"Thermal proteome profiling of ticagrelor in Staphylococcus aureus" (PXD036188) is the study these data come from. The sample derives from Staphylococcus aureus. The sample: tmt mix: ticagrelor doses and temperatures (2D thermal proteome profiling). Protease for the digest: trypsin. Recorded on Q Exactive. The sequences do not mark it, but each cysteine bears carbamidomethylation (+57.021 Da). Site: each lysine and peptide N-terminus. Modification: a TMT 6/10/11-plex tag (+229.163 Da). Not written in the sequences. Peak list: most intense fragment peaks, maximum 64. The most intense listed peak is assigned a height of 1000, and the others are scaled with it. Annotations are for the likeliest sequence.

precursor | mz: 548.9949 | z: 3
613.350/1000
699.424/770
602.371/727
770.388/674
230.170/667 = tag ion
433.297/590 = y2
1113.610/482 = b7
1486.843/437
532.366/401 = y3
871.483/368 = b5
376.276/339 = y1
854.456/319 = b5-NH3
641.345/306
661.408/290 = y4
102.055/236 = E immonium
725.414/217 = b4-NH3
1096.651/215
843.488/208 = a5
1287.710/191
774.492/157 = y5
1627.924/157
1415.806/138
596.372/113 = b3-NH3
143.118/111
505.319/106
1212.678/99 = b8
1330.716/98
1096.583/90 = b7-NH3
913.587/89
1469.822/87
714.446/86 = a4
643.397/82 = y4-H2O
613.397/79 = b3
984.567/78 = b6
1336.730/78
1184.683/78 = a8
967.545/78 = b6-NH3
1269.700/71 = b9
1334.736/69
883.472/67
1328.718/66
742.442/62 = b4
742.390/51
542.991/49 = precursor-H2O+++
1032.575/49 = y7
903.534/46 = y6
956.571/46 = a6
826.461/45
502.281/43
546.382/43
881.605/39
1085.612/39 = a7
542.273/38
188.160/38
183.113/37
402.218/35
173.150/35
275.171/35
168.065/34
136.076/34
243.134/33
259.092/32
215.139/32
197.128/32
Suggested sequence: QVREEIEVGK
ID confidence: 99%
Mods: only the fixed ones | Calculated monoisotopic mass: 1643.9612 Da | Precursor mass error: +1.0 ppm | Matched intensity: 47% | Protein's organism: Staphylococcus aureus | Stretches of unproven order: Q1-R3